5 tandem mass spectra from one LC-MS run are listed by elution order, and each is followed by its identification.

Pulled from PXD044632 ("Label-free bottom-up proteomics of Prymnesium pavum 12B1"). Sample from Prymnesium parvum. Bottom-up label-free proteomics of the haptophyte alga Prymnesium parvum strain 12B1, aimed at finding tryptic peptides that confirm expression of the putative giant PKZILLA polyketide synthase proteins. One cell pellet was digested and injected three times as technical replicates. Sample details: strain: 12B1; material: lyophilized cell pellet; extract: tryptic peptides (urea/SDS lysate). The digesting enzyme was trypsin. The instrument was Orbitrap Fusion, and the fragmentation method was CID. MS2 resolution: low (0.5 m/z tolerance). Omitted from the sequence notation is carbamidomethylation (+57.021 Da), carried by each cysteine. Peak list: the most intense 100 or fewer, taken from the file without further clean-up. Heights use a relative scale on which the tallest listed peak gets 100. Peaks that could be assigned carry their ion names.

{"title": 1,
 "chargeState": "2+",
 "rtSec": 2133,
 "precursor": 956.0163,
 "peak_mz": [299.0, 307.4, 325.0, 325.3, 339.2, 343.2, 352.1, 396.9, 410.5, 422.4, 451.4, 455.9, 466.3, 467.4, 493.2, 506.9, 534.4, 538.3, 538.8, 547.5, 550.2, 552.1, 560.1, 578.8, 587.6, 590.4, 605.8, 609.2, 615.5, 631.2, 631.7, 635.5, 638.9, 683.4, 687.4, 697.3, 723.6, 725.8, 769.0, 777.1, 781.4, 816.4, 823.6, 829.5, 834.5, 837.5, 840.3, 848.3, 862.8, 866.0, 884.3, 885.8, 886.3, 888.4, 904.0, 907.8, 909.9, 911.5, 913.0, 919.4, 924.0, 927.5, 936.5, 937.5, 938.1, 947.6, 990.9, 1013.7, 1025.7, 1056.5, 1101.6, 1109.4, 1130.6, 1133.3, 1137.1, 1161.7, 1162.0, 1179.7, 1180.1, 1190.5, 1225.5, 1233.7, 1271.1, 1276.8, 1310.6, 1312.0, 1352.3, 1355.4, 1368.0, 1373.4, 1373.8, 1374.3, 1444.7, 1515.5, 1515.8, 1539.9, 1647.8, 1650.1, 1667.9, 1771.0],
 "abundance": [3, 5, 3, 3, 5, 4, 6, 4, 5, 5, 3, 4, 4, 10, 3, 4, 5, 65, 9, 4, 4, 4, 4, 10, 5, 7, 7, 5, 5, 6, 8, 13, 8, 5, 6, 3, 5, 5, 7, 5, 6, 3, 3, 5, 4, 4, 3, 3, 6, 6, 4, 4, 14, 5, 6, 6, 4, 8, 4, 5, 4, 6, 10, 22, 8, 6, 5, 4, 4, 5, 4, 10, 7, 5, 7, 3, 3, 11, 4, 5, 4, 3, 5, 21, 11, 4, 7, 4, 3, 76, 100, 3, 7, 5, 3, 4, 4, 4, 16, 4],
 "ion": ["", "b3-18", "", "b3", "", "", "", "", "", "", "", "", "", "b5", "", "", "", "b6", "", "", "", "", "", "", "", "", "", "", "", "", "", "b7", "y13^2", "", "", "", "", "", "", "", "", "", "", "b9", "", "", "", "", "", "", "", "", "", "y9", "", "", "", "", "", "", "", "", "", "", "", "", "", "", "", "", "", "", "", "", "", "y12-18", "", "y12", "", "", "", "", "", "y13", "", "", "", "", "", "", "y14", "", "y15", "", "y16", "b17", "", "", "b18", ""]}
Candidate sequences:
  KPVAAAPPPPPAADSTAQPK - secure
Mass error: -4.2 ppm; Explained intensity: 35%; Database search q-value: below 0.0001; From protein: Solute carrier family 35 member B1 (AB1Y20_009763, A0AB34K7H5); Organism: Prymnesium parvum; Precursor neutral mass: 1910.018 Da

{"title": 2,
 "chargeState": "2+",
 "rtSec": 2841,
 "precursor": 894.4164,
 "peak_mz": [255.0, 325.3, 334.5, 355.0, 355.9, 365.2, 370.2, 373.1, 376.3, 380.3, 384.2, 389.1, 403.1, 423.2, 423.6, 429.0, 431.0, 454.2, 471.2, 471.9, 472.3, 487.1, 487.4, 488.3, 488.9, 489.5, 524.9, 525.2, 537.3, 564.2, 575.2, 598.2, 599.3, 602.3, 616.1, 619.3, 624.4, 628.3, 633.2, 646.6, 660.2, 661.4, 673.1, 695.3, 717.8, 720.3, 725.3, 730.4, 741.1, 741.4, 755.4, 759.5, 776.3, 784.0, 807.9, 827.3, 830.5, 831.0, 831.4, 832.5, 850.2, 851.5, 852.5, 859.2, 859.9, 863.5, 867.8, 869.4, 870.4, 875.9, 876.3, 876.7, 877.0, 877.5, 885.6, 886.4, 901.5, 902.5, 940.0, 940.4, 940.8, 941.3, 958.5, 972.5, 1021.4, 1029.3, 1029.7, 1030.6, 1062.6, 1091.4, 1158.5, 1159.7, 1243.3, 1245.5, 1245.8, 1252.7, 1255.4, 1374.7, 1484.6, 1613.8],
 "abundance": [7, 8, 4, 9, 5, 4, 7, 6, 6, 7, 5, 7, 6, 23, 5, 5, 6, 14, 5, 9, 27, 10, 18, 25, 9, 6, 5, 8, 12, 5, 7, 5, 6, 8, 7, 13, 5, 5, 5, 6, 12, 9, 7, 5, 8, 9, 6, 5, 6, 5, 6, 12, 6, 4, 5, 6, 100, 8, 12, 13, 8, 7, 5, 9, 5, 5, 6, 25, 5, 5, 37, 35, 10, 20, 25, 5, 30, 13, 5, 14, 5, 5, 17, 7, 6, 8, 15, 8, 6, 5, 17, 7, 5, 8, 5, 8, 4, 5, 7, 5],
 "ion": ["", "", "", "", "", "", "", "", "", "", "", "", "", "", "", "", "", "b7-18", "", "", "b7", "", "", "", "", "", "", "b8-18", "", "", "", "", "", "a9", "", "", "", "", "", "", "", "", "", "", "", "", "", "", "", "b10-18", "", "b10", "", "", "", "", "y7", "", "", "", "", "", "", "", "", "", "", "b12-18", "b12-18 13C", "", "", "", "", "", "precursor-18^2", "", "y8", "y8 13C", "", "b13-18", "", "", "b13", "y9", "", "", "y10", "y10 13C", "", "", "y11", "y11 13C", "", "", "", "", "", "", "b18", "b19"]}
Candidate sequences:
  GAGAASGASEGAAPQAMVER - secure
Mass error: -4.8 ppm; Explained intensity: 36%; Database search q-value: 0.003; From protein: Uncharacterized protein (AB1Y20_013636, A0AB34IIB2); Organism: Prymnesium parvum; Precursor neutral mass: 1786.818 Da

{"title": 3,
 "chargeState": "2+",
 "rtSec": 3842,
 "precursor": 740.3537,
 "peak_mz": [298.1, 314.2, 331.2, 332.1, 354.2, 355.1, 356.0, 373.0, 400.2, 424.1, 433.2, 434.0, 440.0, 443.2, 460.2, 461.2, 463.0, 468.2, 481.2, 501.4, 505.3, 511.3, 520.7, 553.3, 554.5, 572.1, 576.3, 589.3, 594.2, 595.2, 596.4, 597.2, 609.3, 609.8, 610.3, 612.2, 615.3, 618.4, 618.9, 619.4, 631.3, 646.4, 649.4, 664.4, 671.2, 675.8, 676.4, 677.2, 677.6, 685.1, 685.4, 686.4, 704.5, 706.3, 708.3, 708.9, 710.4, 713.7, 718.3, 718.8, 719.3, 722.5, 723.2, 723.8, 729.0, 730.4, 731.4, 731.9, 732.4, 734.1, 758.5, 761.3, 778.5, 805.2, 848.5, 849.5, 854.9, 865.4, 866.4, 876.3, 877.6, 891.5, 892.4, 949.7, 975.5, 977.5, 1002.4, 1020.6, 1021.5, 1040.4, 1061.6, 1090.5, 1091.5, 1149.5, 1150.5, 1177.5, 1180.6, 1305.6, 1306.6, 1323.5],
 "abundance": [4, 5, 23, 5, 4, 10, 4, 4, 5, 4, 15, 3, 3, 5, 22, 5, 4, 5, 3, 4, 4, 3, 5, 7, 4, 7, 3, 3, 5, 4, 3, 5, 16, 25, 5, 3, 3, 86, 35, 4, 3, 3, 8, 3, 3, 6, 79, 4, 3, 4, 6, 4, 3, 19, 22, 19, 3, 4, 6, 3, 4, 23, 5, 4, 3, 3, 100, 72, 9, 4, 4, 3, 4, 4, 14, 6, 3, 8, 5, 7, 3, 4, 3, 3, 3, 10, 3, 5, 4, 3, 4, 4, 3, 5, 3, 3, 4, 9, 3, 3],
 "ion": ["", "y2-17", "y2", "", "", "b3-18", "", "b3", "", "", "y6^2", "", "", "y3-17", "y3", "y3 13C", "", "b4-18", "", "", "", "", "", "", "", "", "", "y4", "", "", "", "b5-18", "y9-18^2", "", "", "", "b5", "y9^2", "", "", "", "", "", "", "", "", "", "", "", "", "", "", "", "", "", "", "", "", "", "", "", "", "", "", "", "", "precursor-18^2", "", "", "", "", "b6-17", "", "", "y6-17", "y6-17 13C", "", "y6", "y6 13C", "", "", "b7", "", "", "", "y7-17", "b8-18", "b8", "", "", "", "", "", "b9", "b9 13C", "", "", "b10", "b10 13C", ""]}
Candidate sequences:
  EDQLEYLEERR - secure
Mass error: -4.9 ppm; Explained intensity: 41%; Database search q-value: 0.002; Precursor neutral mass: 1478.693 Da

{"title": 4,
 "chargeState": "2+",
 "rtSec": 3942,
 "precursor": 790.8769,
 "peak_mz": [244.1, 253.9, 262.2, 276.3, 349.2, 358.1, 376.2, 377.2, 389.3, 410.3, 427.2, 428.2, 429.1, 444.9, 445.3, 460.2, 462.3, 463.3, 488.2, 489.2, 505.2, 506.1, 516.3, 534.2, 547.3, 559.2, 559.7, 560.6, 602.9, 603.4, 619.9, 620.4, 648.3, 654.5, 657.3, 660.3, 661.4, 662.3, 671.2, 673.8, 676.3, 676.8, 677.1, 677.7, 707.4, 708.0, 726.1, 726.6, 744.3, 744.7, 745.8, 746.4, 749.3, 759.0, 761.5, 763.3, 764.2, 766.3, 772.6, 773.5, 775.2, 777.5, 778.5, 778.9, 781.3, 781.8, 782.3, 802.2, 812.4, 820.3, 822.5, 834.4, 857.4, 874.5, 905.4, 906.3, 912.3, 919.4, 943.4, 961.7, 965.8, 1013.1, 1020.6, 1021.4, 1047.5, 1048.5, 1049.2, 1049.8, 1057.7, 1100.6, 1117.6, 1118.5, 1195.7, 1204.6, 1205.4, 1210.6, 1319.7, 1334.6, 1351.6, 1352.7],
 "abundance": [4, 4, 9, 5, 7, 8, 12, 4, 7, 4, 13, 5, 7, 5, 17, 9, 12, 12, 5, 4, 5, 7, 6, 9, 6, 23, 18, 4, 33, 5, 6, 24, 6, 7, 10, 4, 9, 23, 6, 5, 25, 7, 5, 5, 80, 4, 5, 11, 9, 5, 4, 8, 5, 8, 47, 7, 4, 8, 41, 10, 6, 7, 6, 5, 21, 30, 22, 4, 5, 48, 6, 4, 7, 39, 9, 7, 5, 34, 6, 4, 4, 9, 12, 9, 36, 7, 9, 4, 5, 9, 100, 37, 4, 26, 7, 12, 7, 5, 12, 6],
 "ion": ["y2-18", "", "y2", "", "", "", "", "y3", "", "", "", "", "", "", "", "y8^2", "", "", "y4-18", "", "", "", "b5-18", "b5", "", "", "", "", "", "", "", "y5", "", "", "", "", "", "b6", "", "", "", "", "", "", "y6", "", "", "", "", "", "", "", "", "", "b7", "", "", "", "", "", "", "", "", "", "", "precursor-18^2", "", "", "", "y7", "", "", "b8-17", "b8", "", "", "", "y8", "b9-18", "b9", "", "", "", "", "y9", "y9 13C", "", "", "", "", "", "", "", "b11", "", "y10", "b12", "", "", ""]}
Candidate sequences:
  LGEAYQVISNEDSR - probable
Mass error: -5.4 ppm; Explained intensity: 38%; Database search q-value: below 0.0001; From protein: J domain-containing protein (AB1Y20_023308, A0AB34JDM2); Organism: Prymnesium parvum; Precursor neutral mass: 1579.739 Da

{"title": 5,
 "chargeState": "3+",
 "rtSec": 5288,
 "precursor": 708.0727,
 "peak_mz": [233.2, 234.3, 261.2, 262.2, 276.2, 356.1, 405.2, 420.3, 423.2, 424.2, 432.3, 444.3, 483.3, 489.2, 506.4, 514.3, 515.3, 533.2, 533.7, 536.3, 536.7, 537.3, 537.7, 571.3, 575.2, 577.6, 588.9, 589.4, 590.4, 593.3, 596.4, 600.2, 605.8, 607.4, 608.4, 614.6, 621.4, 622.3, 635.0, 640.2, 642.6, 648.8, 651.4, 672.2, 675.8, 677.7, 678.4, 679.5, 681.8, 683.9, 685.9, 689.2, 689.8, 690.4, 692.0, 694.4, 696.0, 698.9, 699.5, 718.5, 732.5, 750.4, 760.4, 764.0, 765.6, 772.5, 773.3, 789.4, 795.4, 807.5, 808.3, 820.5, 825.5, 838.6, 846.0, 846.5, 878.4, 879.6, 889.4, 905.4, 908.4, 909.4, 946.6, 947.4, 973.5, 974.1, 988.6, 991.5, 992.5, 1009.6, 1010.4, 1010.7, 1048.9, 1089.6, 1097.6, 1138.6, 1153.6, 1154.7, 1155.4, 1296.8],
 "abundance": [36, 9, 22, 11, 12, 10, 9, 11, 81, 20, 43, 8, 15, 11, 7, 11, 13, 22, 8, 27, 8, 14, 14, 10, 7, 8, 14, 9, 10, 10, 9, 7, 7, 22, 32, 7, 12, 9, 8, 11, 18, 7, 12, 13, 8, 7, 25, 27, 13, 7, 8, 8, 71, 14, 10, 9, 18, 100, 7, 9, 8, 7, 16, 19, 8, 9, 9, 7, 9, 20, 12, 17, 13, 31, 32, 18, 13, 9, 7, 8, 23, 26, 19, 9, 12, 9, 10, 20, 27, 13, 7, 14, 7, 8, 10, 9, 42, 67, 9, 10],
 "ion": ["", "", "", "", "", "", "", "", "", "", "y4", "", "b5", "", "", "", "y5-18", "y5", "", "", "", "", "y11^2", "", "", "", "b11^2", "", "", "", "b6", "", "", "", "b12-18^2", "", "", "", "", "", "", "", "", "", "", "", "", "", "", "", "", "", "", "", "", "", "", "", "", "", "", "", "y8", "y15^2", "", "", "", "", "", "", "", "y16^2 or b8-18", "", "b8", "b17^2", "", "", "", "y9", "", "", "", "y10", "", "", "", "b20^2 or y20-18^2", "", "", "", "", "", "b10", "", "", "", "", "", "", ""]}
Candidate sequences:
  KVAAILLEPLQGEGGITPSTK - secure
Mass error: -3.9 ppm; Explained intensity: 20%; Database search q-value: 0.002; From protein: acetylornithine transaminase (AB1Y20_000970, A0AB34K9J0); Organism: Prymnesium parvum; Precursor neutral mass: 2121.196 Da